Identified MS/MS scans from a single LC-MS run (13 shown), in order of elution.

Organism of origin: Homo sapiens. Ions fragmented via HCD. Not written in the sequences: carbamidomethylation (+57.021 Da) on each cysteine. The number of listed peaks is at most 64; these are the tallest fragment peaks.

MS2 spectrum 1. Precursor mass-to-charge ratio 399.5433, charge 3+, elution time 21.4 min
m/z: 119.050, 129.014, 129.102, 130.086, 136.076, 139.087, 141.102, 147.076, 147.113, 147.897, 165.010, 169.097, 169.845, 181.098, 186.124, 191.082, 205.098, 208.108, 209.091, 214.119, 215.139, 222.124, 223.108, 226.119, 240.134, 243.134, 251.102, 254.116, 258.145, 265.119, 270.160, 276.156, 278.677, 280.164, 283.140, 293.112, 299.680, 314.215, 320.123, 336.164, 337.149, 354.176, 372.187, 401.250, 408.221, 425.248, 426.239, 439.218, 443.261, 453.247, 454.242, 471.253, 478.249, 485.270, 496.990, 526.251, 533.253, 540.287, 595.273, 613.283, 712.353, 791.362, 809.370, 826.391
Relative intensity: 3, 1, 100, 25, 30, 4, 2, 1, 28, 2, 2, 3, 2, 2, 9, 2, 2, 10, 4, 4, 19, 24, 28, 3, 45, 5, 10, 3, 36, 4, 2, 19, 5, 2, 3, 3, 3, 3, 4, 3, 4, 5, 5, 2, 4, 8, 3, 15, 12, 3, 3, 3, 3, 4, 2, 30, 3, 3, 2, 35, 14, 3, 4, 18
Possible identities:
1. (carb)-KAKNVSSYEK (fairly confident, 90%)
Peak identities:
129.102 y1-H2O
258.145 y2-H2O
613.283 y5
526.251 y4
136.076 immonium Y
147.113 y1
223.108 internal SY-CO
130.086 y1-NH3
276.156 y2
826.391 y7
439.218 y3
712.353 y6
251.102 internal SY
186.124 b3^2
809.370 y7-NH3
265.119 internal YE-CO
214.119 internal NV
293.112 internal YE
226.119 b2-NH3
595.273 y5-H2O

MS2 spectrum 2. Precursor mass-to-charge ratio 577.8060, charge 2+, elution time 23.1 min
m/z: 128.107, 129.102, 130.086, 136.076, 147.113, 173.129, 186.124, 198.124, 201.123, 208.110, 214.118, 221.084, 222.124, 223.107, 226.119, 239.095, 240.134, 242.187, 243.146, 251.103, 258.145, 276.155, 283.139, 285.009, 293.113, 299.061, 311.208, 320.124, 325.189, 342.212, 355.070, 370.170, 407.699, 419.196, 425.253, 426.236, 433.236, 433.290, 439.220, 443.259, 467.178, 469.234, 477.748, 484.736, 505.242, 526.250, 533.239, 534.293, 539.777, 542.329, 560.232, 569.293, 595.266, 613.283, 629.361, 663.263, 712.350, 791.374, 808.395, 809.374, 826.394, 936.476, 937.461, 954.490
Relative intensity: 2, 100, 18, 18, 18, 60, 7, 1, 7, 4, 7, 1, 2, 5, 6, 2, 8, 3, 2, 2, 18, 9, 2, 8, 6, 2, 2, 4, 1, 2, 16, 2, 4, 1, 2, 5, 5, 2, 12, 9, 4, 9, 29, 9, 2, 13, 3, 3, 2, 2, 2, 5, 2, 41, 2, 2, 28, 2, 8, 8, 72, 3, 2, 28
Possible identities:
1. KAKN(deam)VSSYEK (confident, 99%)
Peak identities:
129.102 y1-H2O
613.283 y5
712.350 y6
147.113 y1
136.076 immonium Y
130.086 y1-NH3
258.145 y2-H2O
526.250 y4
439.220 y3
443.259 b4
469.234 y8-H2O^2
276.155 y2
809.374 y7-H2O
426.236 b4-NH3
569.293 precursor-NH3^2
467.178 internal SSYE
937.461 y8-H2O
542.329 b5
425.253 b4-H2O
311.208 b3-NH3
505.242 y9-NH3^2
595.266 y5-H2O
629.361 b6

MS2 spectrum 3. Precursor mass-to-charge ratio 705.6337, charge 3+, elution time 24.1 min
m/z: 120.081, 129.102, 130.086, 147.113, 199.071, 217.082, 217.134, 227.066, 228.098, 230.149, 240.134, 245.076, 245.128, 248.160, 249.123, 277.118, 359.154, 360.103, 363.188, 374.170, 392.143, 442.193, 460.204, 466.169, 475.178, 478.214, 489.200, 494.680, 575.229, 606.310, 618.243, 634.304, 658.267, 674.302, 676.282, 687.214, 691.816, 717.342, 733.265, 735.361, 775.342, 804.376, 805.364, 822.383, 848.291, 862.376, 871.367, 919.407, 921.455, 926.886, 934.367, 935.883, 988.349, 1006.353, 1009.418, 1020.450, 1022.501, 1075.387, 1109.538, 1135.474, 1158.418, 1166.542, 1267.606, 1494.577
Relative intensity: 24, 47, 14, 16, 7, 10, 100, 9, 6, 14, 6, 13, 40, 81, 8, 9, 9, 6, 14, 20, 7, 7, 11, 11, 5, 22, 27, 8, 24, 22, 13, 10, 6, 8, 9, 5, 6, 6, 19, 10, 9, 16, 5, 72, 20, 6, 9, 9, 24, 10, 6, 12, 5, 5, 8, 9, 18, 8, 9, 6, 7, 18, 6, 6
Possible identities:
1. PFEDEDDTGSTVSEKDDTK (confident, 99%)
Peak identities:
217.134 a2
248.160 y2
822.383 y7
129.102 y1-H2O
245.128 b2
489.200 b4
921.455 y8
120.081 immonium F
478.214 y4
606.310 y5
848.291 b7
374.170 b3
733.265 b6
1166.542 y11
1022.501 y9
804.376 y7-H2O
147.113 y1
363.188 y3
130.086 y1-NH3
230.149 y2-H2O
245.076 internal ED
618.243 b5
935.883 y17^2
460.204 y4-H2O
926.886 y17-H2O^2
217.082 internal DT
735.361 y6
634.304 y12^2
227.066 internal ED-H2O
359.154 internal KDD
871.367 y16^2
1109.538 y10
277.118 internal FE
249.123 internal FE-CO
1009.418 y18^2
1075.387 b10-H2O
199.071 internal DT-H2O
392.143 internal FED
1267.606 y12
717.342 y6-H2O
934.367 b17^2
360.103 internal DED
691.816 y13^2
988.349 b9-H2O
805.364 y7-NH3
1006.353 b9

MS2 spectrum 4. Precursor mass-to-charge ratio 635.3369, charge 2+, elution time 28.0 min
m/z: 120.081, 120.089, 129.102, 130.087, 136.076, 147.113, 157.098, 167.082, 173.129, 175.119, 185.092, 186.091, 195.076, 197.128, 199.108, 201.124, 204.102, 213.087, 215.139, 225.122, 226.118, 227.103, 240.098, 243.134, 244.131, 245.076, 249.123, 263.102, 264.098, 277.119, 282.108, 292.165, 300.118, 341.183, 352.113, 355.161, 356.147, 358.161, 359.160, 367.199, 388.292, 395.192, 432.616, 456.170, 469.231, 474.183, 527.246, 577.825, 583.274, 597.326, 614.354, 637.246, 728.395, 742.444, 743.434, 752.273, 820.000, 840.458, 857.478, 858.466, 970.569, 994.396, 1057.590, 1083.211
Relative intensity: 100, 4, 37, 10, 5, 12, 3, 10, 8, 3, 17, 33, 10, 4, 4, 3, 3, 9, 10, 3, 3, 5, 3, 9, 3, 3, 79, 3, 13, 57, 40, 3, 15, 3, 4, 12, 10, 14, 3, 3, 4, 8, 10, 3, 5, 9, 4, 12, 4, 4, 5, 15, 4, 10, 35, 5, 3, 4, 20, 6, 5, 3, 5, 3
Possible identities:
1. DPSLNPEQ(deam)LKK (confident, 99%)
Peak identities:
282.108 b3-H2O
129.102 y1-H2O
743.434 y6
857.478 y7
185.092 a2
300.118 b3
147.113 y1
577.825 y10^2
130.087 y1-NH3
356.147 internal PEQ(deam)
195.076 b2-H2O
213.087 b2
395.192 b4-H2O
469.231 internal PEQ(deam)L
1057.590 y9
527.246 b5
388.292 y3
597.326 internal PEQ(deam)LK

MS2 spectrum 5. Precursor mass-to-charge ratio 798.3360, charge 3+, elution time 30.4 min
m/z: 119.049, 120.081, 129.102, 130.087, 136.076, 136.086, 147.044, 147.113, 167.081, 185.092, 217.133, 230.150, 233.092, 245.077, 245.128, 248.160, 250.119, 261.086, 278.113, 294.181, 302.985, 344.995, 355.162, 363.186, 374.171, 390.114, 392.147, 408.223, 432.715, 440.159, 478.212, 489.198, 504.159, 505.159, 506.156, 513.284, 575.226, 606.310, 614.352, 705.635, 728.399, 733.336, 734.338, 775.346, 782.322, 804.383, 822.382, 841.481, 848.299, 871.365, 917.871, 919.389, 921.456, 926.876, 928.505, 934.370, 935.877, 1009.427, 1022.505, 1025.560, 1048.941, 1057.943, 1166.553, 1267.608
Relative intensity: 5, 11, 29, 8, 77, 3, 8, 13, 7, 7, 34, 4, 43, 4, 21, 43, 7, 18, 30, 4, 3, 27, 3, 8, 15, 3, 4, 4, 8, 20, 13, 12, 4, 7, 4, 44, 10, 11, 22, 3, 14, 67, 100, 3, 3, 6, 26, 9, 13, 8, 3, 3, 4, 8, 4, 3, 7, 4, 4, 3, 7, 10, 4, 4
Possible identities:
1. YNPFEDEDDTGSTVSEKDDTK via the M+1 peak (fairly confident, 90%)
Peak identities:
136.076 immonium Y
248.160 y2
278.113 b2
129.102 y1-H2O
822.382 y7
261.086 b2-NH3
374.171 internal PFE
147.113 y1
478.212 y4
489.198 internal PFED
120.081 immonium F
606.310 y5
1057.943 y19^2
871.365 y16^2
926.876 y17-H2O^2
130.087 y1-NH3
363.186 y3
935.877 y17^2
250.119 a2
1048.941 y19-H2O^2
804.383 y7-H2O
1022.505 y9
1166.553 y11
1267.608 y12
921.456 y8
230.150 y2-H2O
1009.427 y18^2
392.147 internal FED
705.635 y19^3

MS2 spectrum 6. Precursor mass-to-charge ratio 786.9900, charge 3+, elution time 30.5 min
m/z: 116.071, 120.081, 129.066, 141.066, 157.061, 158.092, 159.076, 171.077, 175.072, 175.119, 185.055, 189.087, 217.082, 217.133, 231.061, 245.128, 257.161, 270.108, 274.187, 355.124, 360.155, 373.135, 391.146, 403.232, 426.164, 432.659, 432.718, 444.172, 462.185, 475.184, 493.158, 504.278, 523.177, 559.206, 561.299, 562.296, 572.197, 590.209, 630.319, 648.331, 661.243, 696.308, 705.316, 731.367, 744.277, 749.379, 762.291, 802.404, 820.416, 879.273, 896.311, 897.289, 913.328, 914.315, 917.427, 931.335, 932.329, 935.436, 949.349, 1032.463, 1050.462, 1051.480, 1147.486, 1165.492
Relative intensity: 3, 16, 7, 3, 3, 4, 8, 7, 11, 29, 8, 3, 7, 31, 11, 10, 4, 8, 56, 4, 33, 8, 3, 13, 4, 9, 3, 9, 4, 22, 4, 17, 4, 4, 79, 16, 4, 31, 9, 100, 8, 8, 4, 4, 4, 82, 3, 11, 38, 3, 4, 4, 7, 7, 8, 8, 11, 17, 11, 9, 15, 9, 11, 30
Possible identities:
1. SSTDANGDSNPFDDDATSGTEVR via the M+1 peak (fairly confident, 90%)
Peak identities:
648.331 y6
749.379 y7
561.299 y5
274.187 y2
820.416 y8
360.155 internal PFD
217.133 internal PF-CO
590.209 internal PFDDD
1165.492 y11
175.119 y1
475.184 internal PFDD
935.436 y9
504.278 y4
120.081 immonium F
1050.462 y10
403.232 y3
932.329 b10-NH3
949.349 b10
231.061 internal DD
1147.486 y11-H2O
175.072 b2
802.404 y8-H2O
245.128 internal PF
444.172 b5-H2O
630.319 y6-H2O
1032.463 y10-H2O
661.243 internal PFDDDA
931.335 b10-H2O
917.427 y9-H2O
159.076 internal GT
696.308 y13-H2O^2
373.135 b4-H2O
171.077 internal ST-H2O
217.082 internal TD
705.316 y13^2
731.367 y7-H2O
158.092 y1-NH3
462.185 b5
257.161 y2-NH3
493.158 internal FDDD
141.066 internal GT-H2O
157.061 b2-H2O
391.146 b4
189.087 internal ST

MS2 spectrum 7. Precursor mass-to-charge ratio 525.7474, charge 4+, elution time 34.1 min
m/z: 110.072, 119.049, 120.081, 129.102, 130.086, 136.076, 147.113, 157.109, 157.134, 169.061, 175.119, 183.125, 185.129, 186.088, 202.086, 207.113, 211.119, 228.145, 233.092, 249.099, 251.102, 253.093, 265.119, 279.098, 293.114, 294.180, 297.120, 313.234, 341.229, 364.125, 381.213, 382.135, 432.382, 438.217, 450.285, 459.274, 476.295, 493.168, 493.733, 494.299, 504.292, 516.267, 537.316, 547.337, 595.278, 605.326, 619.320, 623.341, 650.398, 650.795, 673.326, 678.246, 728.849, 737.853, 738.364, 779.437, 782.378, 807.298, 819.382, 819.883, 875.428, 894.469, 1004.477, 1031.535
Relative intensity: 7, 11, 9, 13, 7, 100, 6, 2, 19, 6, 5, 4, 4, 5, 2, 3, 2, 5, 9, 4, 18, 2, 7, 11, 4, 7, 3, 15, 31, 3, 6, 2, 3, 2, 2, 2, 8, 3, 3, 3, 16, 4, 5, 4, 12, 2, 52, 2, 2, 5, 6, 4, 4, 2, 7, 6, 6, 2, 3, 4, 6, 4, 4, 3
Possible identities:
1. RALYDYEGQEHDELSFK (confident, 99%)
Peak identities:
136.076 immonium Y
619.320 b5
341.229 b3
157.134 internal AL-CO
251.102 internal YD-CO
504.292 b4
313.234 a3
129.102 y1-H2O
595.278 y10^2
279.098 internal YD
120.081 immonium F
476.295 a4
130.086 y1-NH3
738.364 y6
294.180 y2
110.072 immonium H
265.119 internal YE-CO
147.113 y1
875.428 y7
381.213 y3
782.378 b6
228.145 b2
650.795 y11-H2O^2
186.088 internal GQ
1004.477 y8
293.114 internal YE
185.129 internal AL
493.733 y8-H2O^2
494.299 y4
364.125 internal EHD-H2O
623.341 y5
211.119 b2-NH3
438.217 y7^2
382.135 internal EHD
253.093 internal HD
605.326 y5-H2O

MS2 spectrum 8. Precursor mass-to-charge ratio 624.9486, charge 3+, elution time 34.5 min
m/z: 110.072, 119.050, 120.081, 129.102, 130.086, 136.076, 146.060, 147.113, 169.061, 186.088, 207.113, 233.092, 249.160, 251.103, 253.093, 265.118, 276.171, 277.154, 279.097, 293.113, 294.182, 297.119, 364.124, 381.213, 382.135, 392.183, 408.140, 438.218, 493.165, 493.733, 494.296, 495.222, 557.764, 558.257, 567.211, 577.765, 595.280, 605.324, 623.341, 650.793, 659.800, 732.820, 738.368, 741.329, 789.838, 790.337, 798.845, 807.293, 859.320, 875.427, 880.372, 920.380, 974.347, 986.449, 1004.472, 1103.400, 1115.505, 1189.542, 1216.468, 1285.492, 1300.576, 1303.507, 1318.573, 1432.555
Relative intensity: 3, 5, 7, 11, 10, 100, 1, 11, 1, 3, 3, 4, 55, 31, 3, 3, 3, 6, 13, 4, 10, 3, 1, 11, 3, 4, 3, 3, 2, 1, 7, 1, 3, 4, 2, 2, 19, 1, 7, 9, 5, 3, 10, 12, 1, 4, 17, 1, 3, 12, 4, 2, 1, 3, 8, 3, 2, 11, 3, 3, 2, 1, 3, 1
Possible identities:
1. LYDYEGQEHDELSFK (confident, 99%)
Peak identities:
136.076 immonium Y
249.160 a2
251.103 internal YD-CO
595.280 y10^2
798.845 y13^2
279.097 internal YD
875.427 y7
741.329 y12^2
1189.542 y10
147.113 y1
129.102 y1-H2O
381.213 y3
130.086 y1-NH3
738.368 y6
294.182 y2
650.793 y11-H2O^2
1004.472 y8
120.081 immonium F
623.341 y5
494.296 y4
277.154 b2
659.800 y11^2
790.337 b13^2
880.372 y14^2
392.183 b3
293.113 internal YE
558.257 y9-NH3^2
265.118 internal YE-CO
253.093 internal HD
408.140 internal DYE
557.764 y9-H2O^2
438.218 y7^2
382.135 internal EHD
110.072 immonium H
186.088 internal GQ
986.449 y8-H2O
732.820 y12-NH3^2
276.171 y2-H2O
1115.505 y9-NH3
1300.576 y11-H2O
605.324 y5-H2O
493.733 y8-H2O^2
789.838 y13-H2O^2
495.222 internal HDEL
364.124 internal EHD-H2O

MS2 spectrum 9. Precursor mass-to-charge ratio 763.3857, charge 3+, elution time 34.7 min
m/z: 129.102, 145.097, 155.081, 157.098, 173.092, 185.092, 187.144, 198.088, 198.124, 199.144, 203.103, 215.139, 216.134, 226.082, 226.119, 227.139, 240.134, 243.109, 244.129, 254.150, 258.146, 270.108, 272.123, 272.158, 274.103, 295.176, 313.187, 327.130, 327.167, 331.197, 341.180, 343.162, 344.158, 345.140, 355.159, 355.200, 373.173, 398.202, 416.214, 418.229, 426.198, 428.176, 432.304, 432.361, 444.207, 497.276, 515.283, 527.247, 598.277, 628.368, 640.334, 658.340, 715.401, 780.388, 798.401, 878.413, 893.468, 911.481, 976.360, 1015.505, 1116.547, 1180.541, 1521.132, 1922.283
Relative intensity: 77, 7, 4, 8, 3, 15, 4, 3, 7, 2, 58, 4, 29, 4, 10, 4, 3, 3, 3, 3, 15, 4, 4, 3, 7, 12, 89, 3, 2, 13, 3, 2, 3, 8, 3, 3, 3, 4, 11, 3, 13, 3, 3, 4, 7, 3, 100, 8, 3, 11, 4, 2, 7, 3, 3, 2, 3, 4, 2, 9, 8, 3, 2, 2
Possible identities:
1. ATDGVTLTGINQTGDQSLPSKPS via the M+1 peak (fairly confident, 90%)
Peak identities:
515.283 y5
313.187 y3-H2O
203.103 y2
216.134 internal SK
258.146 y5^2
185.092 y2-H2O
331.197 y3
426.198 b5-H2O
628.368 y6
416.214 a5
1015.505 y10
1116.547 y11
345.140 b4
527.247 b6-H2O
157.098 y3-H2O^2
715.401 y7
145.097 a2
198.124 internal SK-H2O
274.103 internal TDG
444.207 b5
270.108 b3-H2O
155.081 b2-H2O
640.334 b7-H2O
215.139 internal TL
187.144 internal TL-CO
272.123 internal DGV
911.481 b10-H2O
327.130 b4-H2O
497.276 y5-H2O
243.109 internal NQ
173.092 b2
344.158 internal NQT
418.229 y4
373.173 internal TDGV
798.401 b9-H2O
658.340 b7

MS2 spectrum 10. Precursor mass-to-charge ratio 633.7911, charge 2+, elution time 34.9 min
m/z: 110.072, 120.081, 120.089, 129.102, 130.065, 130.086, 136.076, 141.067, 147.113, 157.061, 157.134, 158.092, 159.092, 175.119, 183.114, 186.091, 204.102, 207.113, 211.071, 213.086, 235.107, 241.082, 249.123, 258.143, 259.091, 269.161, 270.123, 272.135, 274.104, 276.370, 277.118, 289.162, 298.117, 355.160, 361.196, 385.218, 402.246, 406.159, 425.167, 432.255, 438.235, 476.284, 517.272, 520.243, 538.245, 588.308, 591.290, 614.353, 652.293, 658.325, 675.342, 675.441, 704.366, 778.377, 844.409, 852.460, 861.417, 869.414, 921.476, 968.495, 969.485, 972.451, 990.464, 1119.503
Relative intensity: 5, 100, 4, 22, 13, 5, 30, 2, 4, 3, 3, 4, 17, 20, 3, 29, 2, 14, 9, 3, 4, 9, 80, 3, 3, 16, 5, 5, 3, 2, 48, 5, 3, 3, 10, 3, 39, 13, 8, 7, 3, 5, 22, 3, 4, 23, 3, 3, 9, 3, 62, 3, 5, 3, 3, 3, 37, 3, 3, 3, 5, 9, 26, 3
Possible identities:
1. FEEWSADLNR (confident, 99%)
Peak identities:
120.081 immonium F
249.123 a2
675.342 y6
277.118 b2
402.246 y3
861.417 y7
990.464 y8
588.308 y5
517.272 y4
175.119 y1
159.092 immonium W
406.159 b3
241.082 internal EE-H2O
972.451 y8-H2O
289.162 y2
272.135 y2-NH3
158.092 y1-NH3
385.218 y3-NH3
1119.503 y9
274.104 internal SAD
259.091 internal EE

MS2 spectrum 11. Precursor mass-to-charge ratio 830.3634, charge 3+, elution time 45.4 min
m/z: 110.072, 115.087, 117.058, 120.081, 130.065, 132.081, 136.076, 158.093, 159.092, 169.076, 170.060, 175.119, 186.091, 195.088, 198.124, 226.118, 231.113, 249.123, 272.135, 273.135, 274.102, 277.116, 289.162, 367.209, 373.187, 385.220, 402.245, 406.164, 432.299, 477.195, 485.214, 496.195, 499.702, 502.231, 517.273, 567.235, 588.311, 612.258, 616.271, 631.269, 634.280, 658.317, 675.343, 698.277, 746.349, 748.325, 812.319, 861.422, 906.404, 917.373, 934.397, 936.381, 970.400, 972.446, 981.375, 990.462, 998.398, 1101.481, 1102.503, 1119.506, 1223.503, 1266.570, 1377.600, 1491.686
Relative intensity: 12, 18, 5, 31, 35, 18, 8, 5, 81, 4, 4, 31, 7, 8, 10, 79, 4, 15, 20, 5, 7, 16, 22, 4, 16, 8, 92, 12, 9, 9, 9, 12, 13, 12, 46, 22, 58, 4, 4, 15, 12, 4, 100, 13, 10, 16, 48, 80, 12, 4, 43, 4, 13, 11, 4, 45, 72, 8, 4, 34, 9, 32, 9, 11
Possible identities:
1. HGPGM(ox)AMNWPQFEEWSADLNR (confident, 99%)
Peak identities:
675.343 y6
402.245 y3
159.092 immonium W
861.422 y7
226.118 internal PQ
998.398 b9
588.311 y5
812.319 b8
517.273 y4
990.462 y8
934.397 b9-CH4SO
1119.506 y9
1266.570 y10
120.081 immonium F
175.119 y1
289.162 y2
567.235 b6
272.135 y2-NH3
373.187 internal PQF
277.116 internal FE
748.325 b8-CH4SO
249.123 internal FE-CO
631.269 internal PQFEE
970.400 a9
698.277 b7
499.702 b9^2
634.280 b7-CH4SO
406.164 internal FEE
496.195 b5
502.231 internal PQFE
110.072 immonium H
1491.686 y12
972.446 y8-H2O
746.349 y12^2
198.124 internal PQ-CO
1223.503 b11
1377.600 y11-NH3
195.088 b2
385.220 y3-NH3
274.102 internal SAD
158.093 y1-NH3
612.258 b11^2
981.375 b9-NH3
658.317 y6-NH3

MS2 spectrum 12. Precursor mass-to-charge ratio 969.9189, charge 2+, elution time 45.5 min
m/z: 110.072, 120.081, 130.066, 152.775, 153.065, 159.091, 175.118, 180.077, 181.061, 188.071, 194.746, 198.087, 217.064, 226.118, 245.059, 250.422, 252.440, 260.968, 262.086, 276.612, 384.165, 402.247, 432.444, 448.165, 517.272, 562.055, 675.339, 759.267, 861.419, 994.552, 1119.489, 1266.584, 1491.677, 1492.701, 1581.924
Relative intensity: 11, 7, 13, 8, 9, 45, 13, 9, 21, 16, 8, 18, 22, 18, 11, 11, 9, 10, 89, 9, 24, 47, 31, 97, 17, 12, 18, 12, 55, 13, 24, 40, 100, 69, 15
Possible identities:
1. M(ox)NWPQFEEWSADLNR (fairly confident, 90%)
Peak identities:
1491.677 y12
448.165 b3
262.086 b2
861.419 y7
402.247 y3
159.091 immonium W
1266.584 y10
384.165 b3-CH4SO
1119.489 y9
198.087 b2-CH4SO
675.339 y6
226.118 internal PQ
517.272 y4
175.118 y1
245.059 b2-NH3
120.081 immonium F

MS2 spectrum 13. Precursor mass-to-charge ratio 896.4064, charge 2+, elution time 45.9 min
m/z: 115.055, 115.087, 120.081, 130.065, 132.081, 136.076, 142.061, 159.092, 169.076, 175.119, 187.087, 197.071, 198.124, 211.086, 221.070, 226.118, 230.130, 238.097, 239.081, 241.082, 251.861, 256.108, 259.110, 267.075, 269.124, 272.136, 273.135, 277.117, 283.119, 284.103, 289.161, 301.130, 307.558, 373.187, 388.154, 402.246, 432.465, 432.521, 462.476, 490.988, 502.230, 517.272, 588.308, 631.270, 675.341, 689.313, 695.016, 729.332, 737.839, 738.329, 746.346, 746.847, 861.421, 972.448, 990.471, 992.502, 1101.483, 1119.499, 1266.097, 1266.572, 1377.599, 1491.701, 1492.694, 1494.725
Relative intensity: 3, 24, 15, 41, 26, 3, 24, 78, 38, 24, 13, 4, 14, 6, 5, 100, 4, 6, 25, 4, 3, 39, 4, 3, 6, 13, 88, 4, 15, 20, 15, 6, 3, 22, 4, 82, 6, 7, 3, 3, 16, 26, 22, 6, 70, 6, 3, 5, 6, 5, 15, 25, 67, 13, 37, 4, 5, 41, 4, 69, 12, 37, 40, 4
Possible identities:
1. NWPQFEEWSADLNR (confident, 99%)
Peak identities:
226.118 internal PQ
273.135 a2
402.246 y3
159.092 immonium W
675.341 y6
1266.572 y10
861.421 y7
1119.499 y9
1492.694 y12+i
1491.701 y12
990.471 y8
517.272 y4
746.847 y12^2+i
175.119 y1
588.308 y5
373.187 internal PQF
284.103 b2-NH3
502.230 internal PQFE
289.161 y2
283.119 b2-H2O
746.346 y12^2
120.081 immonium F
198.124 internal PQ-CO
272.136 y2-NH3
972.448 y8-H2O
1377.599 y11-NH3
301.130 b2
737.839 y12-NH3^2
689.313 y11-NH3^2
631.270 internal PQFEE
1101.483 y9-H2O
259.110 internal FE-H2O
277.117 internal FE